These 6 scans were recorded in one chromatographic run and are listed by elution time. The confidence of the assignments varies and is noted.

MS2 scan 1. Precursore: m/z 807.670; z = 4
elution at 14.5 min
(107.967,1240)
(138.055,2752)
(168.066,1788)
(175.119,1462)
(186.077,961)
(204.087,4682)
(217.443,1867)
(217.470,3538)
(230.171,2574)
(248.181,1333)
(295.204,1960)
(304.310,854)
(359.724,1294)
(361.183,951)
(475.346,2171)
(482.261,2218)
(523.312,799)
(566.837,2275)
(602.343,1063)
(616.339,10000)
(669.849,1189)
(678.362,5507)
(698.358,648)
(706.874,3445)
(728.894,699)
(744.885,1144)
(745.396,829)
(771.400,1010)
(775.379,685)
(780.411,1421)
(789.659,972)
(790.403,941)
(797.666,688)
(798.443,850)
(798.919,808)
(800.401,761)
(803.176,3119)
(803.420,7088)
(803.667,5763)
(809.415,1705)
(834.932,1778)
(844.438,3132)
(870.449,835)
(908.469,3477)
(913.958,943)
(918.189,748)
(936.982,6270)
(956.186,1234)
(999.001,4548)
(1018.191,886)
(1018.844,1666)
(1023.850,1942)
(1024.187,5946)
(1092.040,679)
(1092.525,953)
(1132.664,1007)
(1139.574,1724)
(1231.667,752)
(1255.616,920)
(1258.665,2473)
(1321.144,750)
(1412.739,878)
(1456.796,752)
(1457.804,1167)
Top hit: (tmt)-GETGNK(tmt)GEP(ox)GSAGAQGPP(ox)GPSGEEGK(tmt)R
Reliability: very low
Neutral mass: 3226.651 Da
Peak labels:
175.12 → y1
230.17 → whole tag
295.20 → y3²⁺
359.72 → y4²⁺
523.31 → b6²⁺
616.34 → b8²⁺
669.85 → y11-NH3²⁺
678.36 → y11²⁺
698.36 → y12-NH3²⁺
706.87 → y12²⁺
744.89 → b11²⁺
771.40 → b12-H2O²⁺
780.41 → b12²⁺
800.40 → b13-NH3²⁺
803.18 → prec-H2O⁴⁺
803.42 → prec-NH3⁴⁺
803.67 → prec-NH3⁴⁺+i
834.93 → y15²⁺
844.44 → b14²⁺
870.45 → y16²⁺
908.47 → b15²⁺
913.96 → y17²⁺
936.98 → b16²⁺
999.00 → y19²⁺
1092.04 → y21²⁺
1231.67 → b8
1255.62 → b23²⁺
1258.67 → y10
1412.74 → y12

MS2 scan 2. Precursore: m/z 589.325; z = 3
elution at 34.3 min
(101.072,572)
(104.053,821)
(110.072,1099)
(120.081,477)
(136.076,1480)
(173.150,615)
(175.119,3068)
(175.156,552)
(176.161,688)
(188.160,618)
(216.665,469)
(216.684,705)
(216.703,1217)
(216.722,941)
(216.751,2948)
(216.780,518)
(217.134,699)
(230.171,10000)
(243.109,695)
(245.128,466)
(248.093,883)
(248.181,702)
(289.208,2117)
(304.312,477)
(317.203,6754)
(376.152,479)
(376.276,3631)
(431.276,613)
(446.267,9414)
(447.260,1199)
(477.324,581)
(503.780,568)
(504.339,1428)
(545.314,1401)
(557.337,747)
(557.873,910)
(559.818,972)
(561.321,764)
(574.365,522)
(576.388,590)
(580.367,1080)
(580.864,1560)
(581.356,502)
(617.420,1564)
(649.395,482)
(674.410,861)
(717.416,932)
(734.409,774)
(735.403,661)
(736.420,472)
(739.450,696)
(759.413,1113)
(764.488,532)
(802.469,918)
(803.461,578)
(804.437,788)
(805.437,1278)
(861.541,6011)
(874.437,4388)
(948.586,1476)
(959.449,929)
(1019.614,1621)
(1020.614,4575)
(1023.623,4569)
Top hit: (tmt)-SVEVDDPFK(tmt)DR at M+1
Reliability: high
Explained intensity: 40%; Taxon: Rattus norvegicus; Neutral mass: 1764.953 Da (M+1 peak)
Peak labels:
120.08 → imm(F)
175.12 → y1
230.17 → whole tag
289.21 → a1
317.20 → b1
446.27 → y5²⁺
503.78 → y6²⁺
545.31 → b3
717.42 → int DPFK(tmt)
759.41 → b5
874.44 → b6

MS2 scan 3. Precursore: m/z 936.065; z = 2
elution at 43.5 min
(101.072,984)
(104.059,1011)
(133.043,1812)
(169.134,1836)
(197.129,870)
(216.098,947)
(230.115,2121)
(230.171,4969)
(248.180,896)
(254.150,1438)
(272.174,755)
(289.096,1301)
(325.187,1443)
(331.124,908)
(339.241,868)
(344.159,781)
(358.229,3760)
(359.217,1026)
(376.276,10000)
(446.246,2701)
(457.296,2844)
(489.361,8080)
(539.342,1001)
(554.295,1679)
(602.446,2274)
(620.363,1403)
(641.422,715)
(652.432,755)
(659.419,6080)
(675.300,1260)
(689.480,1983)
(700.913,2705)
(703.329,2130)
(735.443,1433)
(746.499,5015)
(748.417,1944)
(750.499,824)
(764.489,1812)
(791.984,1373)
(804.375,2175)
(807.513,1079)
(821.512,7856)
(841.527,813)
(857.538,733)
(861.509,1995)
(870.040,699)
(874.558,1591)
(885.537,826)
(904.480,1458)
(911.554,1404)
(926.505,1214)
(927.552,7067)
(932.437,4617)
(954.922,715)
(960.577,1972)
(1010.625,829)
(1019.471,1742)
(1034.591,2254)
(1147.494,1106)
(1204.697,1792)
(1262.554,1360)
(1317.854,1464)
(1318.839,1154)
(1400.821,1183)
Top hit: (tmt)-QVYQIVK(tmt)PLNPN
Reliability: high
Explained intensity: 38%; Neutral mass: 1870.115 Da; Specificity: one end was not made by the enzyme
Peak labels:
101.07 → imm(Q)
230.12 → y2
230.17 → whole tag
325.19 → int PLN
344.16 → y3
358.23 → b1
457.30 → b2
554.30 → y5
620.36 → b3
659.42 → b7²⁺
748.42 → b4
764.49 → b9²⁺
821.51 → b10²⁺
861.51 → b5
870.04 → b11²⁺
911.55 → y6
927.55 → prec-NH3²⁺
960.58 → b6
1010.63 → y7

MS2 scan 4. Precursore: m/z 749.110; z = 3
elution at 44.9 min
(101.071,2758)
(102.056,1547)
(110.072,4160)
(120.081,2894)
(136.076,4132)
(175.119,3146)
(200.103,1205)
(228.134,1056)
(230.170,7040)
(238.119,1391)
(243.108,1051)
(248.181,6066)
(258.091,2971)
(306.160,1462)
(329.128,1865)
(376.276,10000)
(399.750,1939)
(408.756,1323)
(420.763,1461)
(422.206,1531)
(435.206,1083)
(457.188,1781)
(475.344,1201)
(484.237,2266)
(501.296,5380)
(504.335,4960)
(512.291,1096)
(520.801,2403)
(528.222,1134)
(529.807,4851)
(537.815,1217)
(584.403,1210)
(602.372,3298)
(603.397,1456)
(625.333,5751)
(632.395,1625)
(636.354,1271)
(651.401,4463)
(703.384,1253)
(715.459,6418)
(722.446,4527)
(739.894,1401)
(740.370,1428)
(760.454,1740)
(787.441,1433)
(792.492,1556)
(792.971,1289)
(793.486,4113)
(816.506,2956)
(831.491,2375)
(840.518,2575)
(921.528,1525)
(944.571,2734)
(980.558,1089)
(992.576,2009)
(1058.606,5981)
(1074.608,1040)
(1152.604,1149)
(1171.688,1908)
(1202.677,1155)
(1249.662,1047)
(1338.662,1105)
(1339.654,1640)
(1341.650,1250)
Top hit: (tmt)-LIQQQYAQVLAQQQK(tmt)
Reliability: high
Explained intensity: 27%; Taxon: Rattus norvegicus; Neutral mass: 2244.308 Da; Specificity: one end was not made by the enzyme
Peak labels:
101.07 → imm(Q)
136.08 → imm(Y)
230.17 → whole tag
376.28 → y1
504.34 → y2
584.40 → b3
632.40 → y3
760.45 → y4
831.49 → y5
840.52 → b5
944.57 → y6
1074.61 → b7
1202.68 → b8

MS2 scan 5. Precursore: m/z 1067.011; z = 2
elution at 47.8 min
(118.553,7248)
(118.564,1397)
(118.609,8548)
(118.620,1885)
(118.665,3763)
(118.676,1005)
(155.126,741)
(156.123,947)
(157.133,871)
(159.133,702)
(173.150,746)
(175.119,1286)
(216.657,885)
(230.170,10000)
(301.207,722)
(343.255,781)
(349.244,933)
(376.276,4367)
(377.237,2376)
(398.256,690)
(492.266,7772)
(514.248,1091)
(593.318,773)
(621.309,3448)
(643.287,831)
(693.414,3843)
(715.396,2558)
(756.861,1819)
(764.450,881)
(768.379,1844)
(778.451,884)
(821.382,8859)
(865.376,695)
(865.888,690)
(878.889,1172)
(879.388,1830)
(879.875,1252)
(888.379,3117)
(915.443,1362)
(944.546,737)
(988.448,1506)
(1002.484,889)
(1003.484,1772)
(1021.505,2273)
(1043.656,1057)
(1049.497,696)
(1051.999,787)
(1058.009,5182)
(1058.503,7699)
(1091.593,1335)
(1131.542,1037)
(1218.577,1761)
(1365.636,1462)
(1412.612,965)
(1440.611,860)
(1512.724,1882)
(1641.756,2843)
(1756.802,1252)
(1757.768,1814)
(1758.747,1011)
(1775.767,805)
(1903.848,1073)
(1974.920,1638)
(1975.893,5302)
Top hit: unassigned
Neutral mass: 2132.007 Da

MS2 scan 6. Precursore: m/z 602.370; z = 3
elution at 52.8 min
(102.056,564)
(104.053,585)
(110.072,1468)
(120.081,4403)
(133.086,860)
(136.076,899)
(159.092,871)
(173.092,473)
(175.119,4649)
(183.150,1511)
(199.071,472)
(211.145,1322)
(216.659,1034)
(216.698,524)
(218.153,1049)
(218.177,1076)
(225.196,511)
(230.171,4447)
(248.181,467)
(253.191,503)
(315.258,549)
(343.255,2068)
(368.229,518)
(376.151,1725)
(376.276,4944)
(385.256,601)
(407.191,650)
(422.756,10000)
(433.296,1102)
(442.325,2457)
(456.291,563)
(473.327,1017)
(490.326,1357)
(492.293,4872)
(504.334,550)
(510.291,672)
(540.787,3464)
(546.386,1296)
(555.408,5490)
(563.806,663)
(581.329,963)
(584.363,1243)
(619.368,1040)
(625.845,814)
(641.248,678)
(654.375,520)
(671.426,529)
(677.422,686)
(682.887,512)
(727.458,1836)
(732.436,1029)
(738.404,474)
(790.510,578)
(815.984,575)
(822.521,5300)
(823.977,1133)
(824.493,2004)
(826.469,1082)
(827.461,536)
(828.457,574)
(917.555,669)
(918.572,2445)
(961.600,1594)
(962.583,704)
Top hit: (tmt)-LVLPPPDPLNLPLR plus a sodium ion in place of a proton (+21.982 Da), site not determined
Reliability: low
Neutral mass: 1804.088 Da
Peak labels:
175.12 → y1
230.17 → whole tag
315.26 → a1
343.26 → b1
368.23 → y3-NH3
385.26 → y3
442.33 → b2
555.41 → b3
625.85 → y11²⁺
822.52 → y7

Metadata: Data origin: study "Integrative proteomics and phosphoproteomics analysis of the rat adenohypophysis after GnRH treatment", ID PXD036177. Sample origin: Rattus norvegicus. Sample details: material: adenohypophysis; multiplexed conditions: negative control and GnRH (gonadorelin) treated. Cleavage enzyme: trypsin. Fragmentation was carried out by HCD, with Q Exactive HF as the instrument.